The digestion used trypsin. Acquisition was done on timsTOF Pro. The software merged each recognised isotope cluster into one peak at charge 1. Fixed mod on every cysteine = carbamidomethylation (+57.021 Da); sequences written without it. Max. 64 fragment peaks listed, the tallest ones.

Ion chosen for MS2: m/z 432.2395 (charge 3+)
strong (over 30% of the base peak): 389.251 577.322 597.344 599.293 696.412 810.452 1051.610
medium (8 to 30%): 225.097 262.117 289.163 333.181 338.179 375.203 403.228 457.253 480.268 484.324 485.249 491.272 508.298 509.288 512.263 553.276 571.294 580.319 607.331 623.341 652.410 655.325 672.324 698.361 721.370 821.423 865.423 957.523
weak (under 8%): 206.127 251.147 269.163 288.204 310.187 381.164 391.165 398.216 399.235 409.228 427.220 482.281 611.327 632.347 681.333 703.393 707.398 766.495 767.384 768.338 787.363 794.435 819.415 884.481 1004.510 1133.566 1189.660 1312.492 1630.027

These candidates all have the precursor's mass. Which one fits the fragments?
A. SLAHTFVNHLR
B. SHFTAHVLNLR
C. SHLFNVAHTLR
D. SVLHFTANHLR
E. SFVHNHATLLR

Chosen: C (SHLFNVAHTLR). The number of matched b and y ions is 1 for A, 2 for B, 11 for C, 1 for D and 1 for E.

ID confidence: 0.99
Fragment ions: y5 597.344, y7 810.452, b5 599.293, y3 389.251, y6 696.412, b3 338.179, int HLFN 512.263, b4 485.249, b6 698.361, int LFN 375.203, y4-H2O 508.298, y8 957.523, a5 571.294, y10+++ 403.228, y4-NH3 509.288, a4 457.253, y5-NH3 580.319, b2 225.097, int FN 262.117, int HL 251.147, y2 288.204, y10-H2O 1189.660, int HLF 398.216, b6-NH3 681.333, a3 310.187